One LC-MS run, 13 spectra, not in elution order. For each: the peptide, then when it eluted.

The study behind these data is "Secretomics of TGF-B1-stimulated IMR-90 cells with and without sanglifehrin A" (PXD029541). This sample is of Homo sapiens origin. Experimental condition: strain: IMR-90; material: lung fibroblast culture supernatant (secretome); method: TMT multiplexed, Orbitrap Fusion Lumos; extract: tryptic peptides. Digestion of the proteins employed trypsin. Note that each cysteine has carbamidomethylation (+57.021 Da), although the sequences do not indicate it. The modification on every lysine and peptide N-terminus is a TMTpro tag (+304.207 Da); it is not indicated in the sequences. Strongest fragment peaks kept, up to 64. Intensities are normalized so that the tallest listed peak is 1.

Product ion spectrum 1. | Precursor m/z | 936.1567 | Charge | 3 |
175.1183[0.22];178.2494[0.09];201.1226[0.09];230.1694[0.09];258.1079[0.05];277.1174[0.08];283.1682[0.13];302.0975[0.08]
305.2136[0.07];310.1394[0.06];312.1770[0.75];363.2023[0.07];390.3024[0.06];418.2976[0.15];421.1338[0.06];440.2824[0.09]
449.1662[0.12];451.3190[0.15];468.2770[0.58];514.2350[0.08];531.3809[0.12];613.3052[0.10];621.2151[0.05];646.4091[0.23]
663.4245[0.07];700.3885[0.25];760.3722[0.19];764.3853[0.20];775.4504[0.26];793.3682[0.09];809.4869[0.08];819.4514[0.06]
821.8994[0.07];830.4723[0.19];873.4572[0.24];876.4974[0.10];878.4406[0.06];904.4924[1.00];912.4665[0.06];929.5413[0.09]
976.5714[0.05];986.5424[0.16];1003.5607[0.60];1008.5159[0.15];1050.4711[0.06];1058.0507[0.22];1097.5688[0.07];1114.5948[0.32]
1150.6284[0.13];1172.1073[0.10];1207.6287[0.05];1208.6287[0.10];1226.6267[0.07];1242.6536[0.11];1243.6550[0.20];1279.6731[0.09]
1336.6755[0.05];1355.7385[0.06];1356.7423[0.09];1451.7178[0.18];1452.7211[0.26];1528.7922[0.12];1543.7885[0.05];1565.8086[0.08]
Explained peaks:
904.4924 b(5)+
312.1770 y(2)+
1003.5607 b(6)+
1114.5948 y(9)+
775.4504 b(4)+
1452.7211 b(10)+ iso1
873.4572 y(7)+
646.4091 b(3)+
175.1183 y(1)+
760.3722 y(6)+
1451.7178 b(10)+
986.5424 y(8)+
418.2976 b(1)+
1150.6284 b(7)+
449.1662 internal FEGD
531.3809 b(2)+
1242.6536 y(10)+
613.3052 y(5)+
876.4974 a(5)+
1356.7423 y(11)+ iso1
1279.6731 b(8)+
302.0975 internal EGD
277.1174 internal FE
514.2350 y(4)+
305.2136 intact tag
1097.5688 y(9)-NH3+
1355.7385 y(11)+
390.3024 a(1)+
Sequences that fit:
  ILDEEVFEGDIQQLLFVSDHR (confidence 99%)
Eluted at 88.7 min

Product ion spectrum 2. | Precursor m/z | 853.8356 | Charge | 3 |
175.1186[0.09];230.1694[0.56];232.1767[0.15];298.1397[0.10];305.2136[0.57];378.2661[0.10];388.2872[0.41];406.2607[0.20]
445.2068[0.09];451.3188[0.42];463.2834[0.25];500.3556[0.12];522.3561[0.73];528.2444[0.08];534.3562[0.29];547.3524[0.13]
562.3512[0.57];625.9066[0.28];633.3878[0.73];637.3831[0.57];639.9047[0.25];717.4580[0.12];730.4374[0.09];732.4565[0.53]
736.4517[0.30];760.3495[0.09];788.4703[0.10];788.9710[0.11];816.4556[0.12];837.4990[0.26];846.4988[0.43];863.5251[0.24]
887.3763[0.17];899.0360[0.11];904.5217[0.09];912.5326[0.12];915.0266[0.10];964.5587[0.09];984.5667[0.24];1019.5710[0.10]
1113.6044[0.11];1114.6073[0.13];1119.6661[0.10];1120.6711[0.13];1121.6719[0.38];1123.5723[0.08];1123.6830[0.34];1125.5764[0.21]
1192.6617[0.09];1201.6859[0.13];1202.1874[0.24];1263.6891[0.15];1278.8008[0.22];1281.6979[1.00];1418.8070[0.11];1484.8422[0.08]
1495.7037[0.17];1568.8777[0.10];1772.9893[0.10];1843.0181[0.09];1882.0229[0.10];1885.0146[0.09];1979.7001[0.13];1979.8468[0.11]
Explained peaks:
1281.6979 y(9)+
522.3561 y(2)+
633.3878 b(4)+
562.3512 b(3)+
305.2136 intact tag
637.3831 y(3)+
732.4565 b(5)+
846.4988 b(6)+
451.3188 y(1)+
736.4517 y(4)+
534.3562 a(3)+
837.4990 y(5)+
463.2834 b(2)+
639.9047 b(7)++
984.5667 y(6)+
1278.8008 b(7)+
406.2607 b(1)+
1263.6891 y(9)-H2O+
1114.6073 y(7)+ iso1
547.3524 internal NK
717.4580 internal AVNK
912.5326 b(12)++
1113.6044 y(7)+
788.9710 b(10)++ iso1
1019.5710 b(14)++
298.1397 internal PAE
378.2661 a(1)+
788.4703 b(10)++
445.2068 internal PAEF
730.4374 internal KPAE
Sequences that fit:
  TGVAVNKPAEFTVDAK (confidence 99%)
Eluted at 56.6 min

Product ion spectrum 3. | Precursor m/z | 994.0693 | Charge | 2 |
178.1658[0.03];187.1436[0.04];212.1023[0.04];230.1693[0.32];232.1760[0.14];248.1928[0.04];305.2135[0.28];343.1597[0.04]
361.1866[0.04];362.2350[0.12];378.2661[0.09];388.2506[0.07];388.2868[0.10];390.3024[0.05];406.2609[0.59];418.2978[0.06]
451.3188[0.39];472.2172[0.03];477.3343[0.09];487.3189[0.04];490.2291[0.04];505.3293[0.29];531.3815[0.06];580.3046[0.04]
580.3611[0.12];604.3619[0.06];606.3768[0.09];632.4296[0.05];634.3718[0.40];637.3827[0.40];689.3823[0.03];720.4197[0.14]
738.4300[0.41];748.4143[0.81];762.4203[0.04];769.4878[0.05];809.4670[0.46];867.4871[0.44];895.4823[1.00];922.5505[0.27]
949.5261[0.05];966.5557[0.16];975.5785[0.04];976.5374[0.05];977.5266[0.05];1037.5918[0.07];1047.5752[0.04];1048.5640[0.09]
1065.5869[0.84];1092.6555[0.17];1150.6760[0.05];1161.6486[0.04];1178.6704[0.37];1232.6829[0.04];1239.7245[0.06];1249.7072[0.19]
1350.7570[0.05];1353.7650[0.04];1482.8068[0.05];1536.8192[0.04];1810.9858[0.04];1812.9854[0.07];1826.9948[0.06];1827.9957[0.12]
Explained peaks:
895.4823 b(5)+
1065.5869 b(7)+
748.4143 b(4)+
406.2609 b(1)+
809.4670 y(5)+
867.4871 a(5)+
738.4300 y(4)+
637.3827 y(3)+
634.3718 b(3)+
451.3188 y(1)+
1178.6704 b(8)+
505.3293 b(2)+
305.2135 intact tag
922.5505 y(6)+
1249.7072 b(9)+
1092.6555 y(8)+
720.4197 y(4)-H2O+
580.3611 y(2)+
1048.5640 b(7)-NH3+
378.2661 a(1)+
477.3343 a(2)+
606.3768 a(3)+
1037.5918 a(7)+
1239.7245 y(9)+
977.5266 b(6)-NH3+
1150.6760 a(8)+
976.5374 b(6)-H2O+
1482.8068 y(11)+
1350.7570 b(10)+
1047.5752 b(7)-H2O+
1353.7650 y(10)+
1232.6829 b(9)-NH3+
1161.6486 b(8)-NH3+
975.5785 y(7)-H2O+
1536.8192 b(12)+
361.1866 internal NFV
490.2291 internal VENF
487.3189 b(2)-H2O+
343.1597 internal VEN
Sequences that fit:
  TVENFVALATGEK (confidence 99%)
Eluted at 71.2 min

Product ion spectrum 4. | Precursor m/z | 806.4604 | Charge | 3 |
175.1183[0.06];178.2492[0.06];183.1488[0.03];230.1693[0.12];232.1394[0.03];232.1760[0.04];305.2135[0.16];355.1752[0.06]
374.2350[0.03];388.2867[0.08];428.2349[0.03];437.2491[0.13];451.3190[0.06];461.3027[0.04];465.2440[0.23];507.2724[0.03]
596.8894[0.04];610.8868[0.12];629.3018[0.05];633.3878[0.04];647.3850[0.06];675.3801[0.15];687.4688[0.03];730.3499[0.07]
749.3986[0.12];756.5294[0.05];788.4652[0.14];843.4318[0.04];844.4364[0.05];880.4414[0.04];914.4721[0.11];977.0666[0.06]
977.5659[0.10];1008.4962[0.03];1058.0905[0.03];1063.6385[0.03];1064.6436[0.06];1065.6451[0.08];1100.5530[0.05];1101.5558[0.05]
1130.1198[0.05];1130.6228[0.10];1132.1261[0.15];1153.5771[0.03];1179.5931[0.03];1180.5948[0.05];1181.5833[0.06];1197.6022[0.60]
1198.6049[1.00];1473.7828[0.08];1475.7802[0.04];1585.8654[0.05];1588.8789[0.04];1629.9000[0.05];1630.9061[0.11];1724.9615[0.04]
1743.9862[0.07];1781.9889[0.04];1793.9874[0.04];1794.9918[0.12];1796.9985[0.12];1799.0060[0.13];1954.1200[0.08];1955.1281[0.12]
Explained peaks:
1197.6022 y(10)+
465.2440 b(1)+
305.2135 intact tag
675.3801 b(3)+
788.4652 b(4)+
437.2491 a(1)+
610.8868 b(5)++
914.4721 y(8)+
977.5659 y(14)++ iso1
730.3499 y(6)+
175.1183 y(1)+
355.1752 internal PWA
977.0666 y(14)++
647.3850 a(3)+
1101.5558 y(9)+ iso1
756.5294 internal PLLK
1629.9000 y(11)+
1100.5530 y(9)+
629.3018 y(5)+
843.4318 y(7)+
1724.9615 y(12)-H2O+
232.1394 y(2)+
1179.5931 y(10)-H2O+
Sequences that fit:
  CPLLKPWALTFSYGR (confidence 99%)
Eluted at 71.0 min

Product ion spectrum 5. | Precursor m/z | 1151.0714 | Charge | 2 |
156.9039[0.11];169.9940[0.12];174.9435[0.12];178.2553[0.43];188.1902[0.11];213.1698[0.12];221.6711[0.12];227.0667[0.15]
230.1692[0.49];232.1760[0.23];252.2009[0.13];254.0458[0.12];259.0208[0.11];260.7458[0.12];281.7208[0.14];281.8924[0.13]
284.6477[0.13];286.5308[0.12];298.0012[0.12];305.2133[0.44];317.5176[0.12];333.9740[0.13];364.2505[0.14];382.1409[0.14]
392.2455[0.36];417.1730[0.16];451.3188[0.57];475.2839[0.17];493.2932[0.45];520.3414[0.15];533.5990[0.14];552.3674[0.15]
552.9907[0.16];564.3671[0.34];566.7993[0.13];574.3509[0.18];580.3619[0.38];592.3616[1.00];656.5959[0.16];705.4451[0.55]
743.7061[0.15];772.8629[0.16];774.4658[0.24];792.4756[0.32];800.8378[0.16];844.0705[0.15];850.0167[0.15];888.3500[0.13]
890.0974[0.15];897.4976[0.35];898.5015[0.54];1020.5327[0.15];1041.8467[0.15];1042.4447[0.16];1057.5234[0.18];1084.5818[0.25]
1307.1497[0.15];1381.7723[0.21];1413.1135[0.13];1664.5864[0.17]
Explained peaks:
592.3616 b(3)+
451.3188 y(1)+
705.4451 b(4)+
493.2932 b(2)+
305.2133 intact tag
580.3619 y(2)+
392.2455 b(1)+
897.4976 y(5)+
564.3671 a(3)+
792.4756 b(5)+
1084.5818 b(7)+
774.4658 b(5)-H2O+
574.3509 b(3)-H2O+
1057.5234 y(6)+
475.2839 b(2)-H2O+
364.2505 a(1)+
Sequences that fit:
  STVISYECCPGYEK (confidence 99%)
Eluted at 56.1 min

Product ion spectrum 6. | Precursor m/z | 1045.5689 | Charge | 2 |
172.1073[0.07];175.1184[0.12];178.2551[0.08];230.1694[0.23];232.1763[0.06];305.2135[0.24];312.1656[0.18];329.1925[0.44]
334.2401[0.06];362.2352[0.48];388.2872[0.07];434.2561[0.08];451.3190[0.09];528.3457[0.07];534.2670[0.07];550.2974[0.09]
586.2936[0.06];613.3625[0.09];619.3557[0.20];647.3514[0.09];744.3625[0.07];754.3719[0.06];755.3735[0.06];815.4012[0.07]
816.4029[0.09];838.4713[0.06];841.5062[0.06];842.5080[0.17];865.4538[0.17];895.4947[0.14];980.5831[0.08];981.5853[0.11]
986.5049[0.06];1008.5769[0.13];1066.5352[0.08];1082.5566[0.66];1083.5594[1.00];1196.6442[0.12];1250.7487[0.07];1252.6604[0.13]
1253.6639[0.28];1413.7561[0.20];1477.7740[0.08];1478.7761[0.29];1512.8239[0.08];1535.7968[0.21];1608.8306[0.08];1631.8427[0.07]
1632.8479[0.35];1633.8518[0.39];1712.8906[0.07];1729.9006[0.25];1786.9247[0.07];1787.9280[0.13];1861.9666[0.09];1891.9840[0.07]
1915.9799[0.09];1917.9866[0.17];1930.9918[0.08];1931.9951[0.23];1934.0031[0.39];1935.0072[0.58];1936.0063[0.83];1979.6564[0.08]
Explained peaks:
1082.5566 y(12)+
362.2352 b(1)+
329.1925 y(3)+
305.2135 intact tag
312.1656 y(3)-NH3+
895.4947 b(7)+
1252.6604 y(14)+
1008.5769 b(8)+
175.1184 y(1)+
613.3625 b(4)+
550.2974 internal PGPQGL
1477.7740 y(16)+
980.5831 a(8)+
744.3625 y(8)+
534.2670 internal PPGPQG
1631.8427 y(18)+
815.4012 y(9)+
528.3457 a(3)+
334.2401 a(1)+
838.4713 b(6)+
586.2936 y(6)+
Sequences that fit:
  GPPGPQGLPGLAGTAGEPGR (confidence 99%)
Eluted at 57.4 min

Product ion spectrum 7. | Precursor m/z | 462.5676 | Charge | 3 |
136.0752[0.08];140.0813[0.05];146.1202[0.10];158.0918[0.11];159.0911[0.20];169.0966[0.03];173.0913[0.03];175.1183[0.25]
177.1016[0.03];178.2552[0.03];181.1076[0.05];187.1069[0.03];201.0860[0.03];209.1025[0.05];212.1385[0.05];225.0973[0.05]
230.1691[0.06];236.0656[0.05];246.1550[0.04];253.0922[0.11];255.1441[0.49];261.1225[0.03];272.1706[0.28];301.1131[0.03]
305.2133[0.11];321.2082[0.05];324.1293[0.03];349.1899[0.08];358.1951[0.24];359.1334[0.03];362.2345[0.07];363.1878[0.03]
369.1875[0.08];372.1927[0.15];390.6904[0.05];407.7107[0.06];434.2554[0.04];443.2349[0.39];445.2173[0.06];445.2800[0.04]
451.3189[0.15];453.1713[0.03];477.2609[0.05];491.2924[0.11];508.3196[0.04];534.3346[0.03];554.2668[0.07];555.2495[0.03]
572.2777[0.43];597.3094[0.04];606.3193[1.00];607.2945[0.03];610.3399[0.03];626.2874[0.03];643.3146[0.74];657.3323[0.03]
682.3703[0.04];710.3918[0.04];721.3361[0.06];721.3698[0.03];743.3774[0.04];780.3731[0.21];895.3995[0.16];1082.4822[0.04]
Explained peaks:
606.3193 b(2)+
643.3146 y(6)+
255.1441 y(2)-NH3+
572.2777 y(5)+
443.2349 y(4)+
272.1706 y(2)+
175.1183 y(1)+
780.3731 y(7)+
159.0911 W immonium
895.3995 y(8)+
372.1927 b(3)++
491.2924 b(1)+
158.0918 y(1)-NH3+
305.2133 intact tag
253.0922 internal DH
369.1875 y(3)-NH3+
554.2668 y(5)-H2O+
407.7107 b(4)++
225.0973 internal DH-CO
181.1076 internal HA-CO
390.6904 y(7)++
209.1025 internal HA
743.3774 b(3)+
324.1293 internal DHA
626.2874 y(6)-NH3+
453.1713 internal DHAE
201.0860 internal AE
555.2495 y(5)-NH3+
301.1131 internal EGN
363.1878 b(3)-H2O++
173.0913 internal AE-CO
Sequences that fit:
  WDHAEGNPR (confidence 99%)
Eluted at 44.1 min

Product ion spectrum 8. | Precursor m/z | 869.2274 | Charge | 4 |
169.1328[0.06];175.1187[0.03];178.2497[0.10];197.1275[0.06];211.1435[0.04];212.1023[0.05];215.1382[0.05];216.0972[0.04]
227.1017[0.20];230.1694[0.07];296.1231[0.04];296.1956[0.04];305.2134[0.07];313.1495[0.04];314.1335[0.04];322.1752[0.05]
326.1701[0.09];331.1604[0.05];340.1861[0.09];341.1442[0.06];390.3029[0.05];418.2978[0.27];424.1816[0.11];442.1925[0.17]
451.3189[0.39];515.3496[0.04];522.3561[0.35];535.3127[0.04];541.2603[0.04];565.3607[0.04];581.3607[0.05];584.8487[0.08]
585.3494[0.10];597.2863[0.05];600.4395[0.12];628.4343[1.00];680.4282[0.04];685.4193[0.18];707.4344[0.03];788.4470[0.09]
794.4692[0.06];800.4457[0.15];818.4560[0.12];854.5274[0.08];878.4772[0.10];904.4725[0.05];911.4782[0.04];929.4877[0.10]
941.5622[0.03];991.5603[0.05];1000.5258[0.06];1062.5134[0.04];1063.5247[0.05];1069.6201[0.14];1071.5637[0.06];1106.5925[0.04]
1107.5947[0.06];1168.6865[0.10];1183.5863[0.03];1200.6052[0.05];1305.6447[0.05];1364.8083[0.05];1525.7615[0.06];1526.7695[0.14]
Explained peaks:
628.4343 b(3)+
451.3189 y(1)+
522.3561 y(2)+
418.2978 b(1)+
227.1017 internal PE
685.4193 y(3)+
442.1925 internal PESQ
800.4457 y(4)+
1069.6201 b(7)+
600.4395 a(3)+
929.4877 y(5)+
1168.6865 b(8)+
326.1701 internal PVE
340.1861 internal IPE
854.5274 b(5)+
305.2134 intact tag
1000.5258 y(6)+
341.1442 internal NPE
1525.7615 y(11)+
169.1328 internal PV-CO
1071.5637 y(7)+
197.1275 internal PV
1200.6052 y(8)+
322.1752 internal IPE-H2O
597.2863 internal PVEEAA
215.1382 internal IT
1364.8083 b(10)-H2O+
212.1023 internal NP
390.3029 a(1)+
911.4782 y(5)-H2O+
216.0972 internal SQ
211.1435 internal PI
314.1335 internal PES
515.3496 b(2)+
541.2603 internal PESQV
296.1231 internal PES-H2O
1183.5863 y(8)-NH3+
941.5622 b(6)+
Sequences that fit:
  LPIPESQVITINPELPVEEAAEDYAK (confidence 99%)
Eluted at 79.0 min

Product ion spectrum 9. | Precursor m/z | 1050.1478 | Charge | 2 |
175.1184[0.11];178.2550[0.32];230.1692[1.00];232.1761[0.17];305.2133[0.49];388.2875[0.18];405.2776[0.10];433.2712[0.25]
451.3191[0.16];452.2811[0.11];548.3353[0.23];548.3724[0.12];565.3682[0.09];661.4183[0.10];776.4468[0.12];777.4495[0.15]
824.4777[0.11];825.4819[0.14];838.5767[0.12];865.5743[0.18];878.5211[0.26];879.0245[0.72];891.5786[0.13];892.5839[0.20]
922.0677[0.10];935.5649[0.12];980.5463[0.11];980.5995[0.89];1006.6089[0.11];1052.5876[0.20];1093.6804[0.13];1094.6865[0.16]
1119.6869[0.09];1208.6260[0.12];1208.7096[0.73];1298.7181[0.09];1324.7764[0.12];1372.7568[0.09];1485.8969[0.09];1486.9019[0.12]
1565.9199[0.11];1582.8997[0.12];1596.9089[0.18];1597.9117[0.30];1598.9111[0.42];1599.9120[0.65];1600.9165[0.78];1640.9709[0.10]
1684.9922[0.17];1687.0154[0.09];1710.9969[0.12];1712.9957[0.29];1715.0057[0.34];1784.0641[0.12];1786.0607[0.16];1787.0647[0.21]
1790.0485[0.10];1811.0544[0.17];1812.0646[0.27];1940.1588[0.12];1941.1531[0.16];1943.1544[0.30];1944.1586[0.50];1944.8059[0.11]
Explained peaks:
980.5995 b(3)+
1208.7096 b(5)+
305.2133 intact tag
878.5211 b(7)++
433.2712 b(1)+
865.5743 b(2)+
1094.6865 b(4)+ iso1
891.5786 y(5)+
1093.6804 b(4)+
1006.6089 y(6)+
405.2776 a(1)+
1119.6869 y(7)+
Sequences that fit:
  QKDIDKDLVI (confidence 99%)
Eluted at 60.4 min

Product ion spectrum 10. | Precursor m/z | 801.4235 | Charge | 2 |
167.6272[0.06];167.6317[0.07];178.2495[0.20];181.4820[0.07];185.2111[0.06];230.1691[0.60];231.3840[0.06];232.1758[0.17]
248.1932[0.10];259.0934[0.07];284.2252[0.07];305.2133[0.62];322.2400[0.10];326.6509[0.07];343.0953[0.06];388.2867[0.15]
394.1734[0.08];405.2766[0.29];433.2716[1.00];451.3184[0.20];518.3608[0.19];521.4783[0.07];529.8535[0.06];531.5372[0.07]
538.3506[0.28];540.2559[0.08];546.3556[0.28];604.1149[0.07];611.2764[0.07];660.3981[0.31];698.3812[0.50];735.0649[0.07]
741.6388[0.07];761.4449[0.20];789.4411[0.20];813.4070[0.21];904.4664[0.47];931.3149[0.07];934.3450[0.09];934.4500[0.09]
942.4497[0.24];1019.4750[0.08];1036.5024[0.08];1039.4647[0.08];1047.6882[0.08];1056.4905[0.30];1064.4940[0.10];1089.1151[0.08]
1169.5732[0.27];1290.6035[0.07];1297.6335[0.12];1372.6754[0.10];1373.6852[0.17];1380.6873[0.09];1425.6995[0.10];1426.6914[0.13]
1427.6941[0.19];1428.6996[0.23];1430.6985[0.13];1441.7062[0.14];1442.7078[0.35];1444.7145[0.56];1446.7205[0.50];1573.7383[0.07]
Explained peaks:
433.2716 b(1)+
305.2133 intact tag
698.3812 y(3)+
904.4664 b(5)+
660.3981 b(3)+
1056.4905 y(6)+
405.2766 a(1)+
538.3506 y(2)+
546.3556 b(2)+
1169.5732 y(7)+
942.4497 y(5)+
813.4070 y(4)+
451.3184 y(1)+
761.4449 a(4)+
789.4411 b(4)+
518.3608 a(2)+
1064.4940 b(6)+
1036.5024 a(6)+
1039.4647 y(6)-NH3+
Sequences that fit:
  QLNEDCSK (confidence 99%)
Eluted at 45.6 min

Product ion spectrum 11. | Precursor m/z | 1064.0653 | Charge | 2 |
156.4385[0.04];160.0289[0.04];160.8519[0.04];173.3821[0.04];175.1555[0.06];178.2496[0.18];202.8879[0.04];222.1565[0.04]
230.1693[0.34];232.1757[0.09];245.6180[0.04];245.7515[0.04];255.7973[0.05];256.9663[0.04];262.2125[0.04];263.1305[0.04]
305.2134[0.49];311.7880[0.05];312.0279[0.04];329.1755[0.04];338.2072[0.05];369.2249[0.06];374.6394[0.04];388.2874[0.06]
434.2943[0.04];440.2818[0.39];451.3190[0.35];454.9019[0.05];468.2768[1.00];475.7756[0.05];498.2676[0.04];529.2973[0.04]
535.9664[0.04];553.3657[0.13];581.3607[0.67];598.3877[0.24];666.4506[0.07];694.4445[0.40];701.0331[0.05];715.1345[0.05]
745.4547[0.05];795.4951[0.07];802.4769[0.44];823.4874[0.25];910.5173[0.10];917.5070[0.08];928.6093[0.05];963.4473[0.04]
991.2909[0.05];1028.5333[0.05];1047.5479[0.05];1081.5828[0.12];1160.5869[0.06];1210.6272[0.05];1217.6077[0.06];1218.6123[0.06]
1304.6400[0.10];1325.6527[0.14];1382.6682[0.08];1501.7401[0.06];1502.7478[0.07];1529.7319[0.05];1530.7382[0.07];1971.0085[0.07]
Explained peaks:
468.2768 b(1)+
581.3607 b(2)+
305.2134 intact tag
802.4769 y(4)+
694.4445 b(3)+
440.2818 a(1)+
451.3190 y(1)+
823.4874 b(4)+
598.3877 y(2)+
1325.6527 b(9)+
553.3657 a(2)+
1081.5828 b(7)+
1304.6400 y(9)+
910.5173 b(5)+
1382.6682 b(10)+
917.5070 y(5)+
1502.7478 a(11)+ iso1
666.4506 a(3)+
795.4951 a(4)+
1530.7382 b(11)+ iso1
1160.5869 y(7)+
1218.6123 y(8)+ iso1
1501.7401 a(11)+
1217.6077 y(8)+
745.4547 y(3)+
1529.7319 b(11)+
1028.5333 y(6)-H2O+
1210.6272 b(8)+
434.2943 y(1)-NH3+
Sequences that fit:
  YLIESGNEDGFFK (confidence 99%)
Eluted at 66.2 min

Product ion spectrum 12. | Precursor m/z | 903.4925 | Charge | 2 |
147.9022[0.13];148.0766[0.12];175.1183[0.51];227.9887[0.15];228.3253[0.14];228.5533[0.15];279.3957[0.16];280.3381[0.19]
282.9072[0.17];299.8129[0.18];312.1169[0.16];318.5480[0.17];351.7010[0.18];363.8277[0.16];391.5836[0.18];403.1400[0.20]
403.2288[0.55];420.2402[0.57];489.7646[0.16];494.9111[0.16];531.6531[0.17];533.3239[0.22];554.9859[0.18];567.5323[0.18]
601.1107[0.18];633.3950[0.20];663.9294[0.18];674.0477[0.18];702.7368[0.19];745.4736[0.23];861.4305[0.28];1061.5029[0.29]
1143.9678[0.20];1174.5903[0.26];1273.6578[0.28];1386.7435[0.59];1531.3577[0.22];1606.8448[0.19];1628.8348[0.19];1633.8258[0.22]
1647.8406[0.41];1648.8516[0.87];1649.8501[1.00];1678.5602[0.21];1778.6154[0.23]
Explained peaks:
1386.7435 y(12)+
420.2402 b(1)+
403.2288 y(3)+
175.1183 y(1)+
1061.5029 y(9)+
861.4305 y(7)+
1273.6578 y(11)+
1174.5903 y(10)+
745.4736 b(4)+
533.3239 b(2)+
Sequences that fit:
  DIVIAETLEDLDR (confidence 99%)
Eluted at 79.2 min

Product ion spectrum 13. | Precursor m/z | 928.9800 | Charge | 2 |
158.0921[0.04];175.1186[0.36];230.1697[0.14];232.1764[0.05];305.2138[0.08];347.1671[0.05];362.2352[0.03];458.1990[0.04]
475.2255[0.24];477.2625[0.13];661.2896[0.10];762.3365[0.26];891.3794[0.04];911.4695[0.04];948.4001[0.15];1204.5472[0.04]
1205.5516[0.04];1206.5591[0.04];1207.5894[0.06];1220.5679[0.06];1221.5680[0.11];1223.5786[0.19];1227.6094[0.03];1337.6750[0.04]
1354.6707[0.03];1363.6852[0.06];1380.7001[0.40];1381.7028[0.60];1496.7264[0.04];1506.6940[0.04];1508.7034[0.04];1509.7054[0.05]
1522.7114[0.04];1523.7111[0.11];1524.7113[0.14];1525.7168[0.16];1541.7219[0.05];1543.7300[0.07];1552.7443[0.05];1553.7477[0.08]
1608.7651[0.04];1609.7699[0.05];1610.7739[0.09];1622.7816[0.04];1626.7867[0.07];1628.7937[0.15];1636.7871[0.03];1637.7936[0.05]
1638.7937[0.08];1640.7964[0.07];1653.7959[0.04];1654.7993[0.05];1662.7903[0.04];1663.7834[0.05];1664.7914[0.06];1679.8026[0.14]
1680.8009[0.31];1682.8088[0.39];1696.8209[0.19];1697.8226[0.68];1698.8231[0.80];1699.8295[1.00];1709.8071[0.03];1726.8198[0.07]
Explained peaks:
1381.7028 y(10)+ iso1
1380.7001 y(10)+
175.1186 y(1)+
762.3365 y(7)+
475.2255 y(4)+
948.4001 y(9)+
477.2625 b(2)+
661.2896 y(6)+
305.2138 intact tag
1363.6852 y(10)-NH3+
347.1671 y(3)+
891.3794 y(8)+
458.1990 y(4)-NH3+
158.0921 y(1)-NH3+
362.2352 b(1)+
Sequences that fit:
  GDKGETGEQGDR (confidence 99%)
Eluted at 29.6 min